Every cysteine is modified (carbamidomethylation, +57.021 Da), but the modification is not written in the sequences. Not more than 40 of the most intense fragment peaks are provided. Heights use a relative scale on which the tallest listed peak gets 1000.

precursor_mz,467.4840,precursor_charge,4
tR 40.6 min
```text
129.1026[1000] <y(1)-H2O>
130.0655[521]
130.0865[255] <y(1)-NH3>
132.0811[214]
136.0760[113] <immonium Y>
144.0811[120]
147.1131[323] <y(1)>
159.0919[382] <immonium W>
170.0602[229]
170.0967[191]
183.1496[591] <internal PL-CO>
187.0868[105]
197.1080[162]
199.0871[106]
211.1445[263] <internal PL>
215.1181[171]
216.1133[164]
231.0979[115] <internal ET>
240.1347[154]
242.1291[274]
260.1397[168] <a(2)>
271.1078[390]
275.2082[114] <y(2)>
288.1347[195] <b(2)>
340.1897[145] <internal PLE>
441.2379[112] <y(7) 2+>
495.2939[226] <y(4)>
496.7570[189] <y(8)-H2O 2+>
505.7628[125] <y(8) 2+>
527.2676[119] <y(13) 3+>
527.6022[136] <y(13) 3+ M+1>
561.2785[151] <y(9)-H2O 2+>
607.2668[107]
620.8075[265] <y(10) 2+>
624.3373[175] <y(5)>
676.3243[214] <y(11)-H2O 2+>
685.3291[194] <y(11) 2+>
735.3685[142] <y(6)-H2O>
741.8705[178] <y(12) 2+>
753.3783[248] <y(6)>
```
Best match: WTPLETQ[Deamidated]EKEEGYKK
Conf.: confident, 99%
Calculated monoisotopic mass: 1865.9047 Da
Mass error: +1.2 ppm
Backbone bonds with an ion: 11 of 14
Protein: Polypeptide N-acetylgalactosaminyltransferase 6 (GALNT6, Q8NCL4)
Species: Homo sapiens

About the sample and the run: The origin of the sample is Homo sapiens. Digestion of the proteins employed trypsin. The data were collected using HCD fragmentation.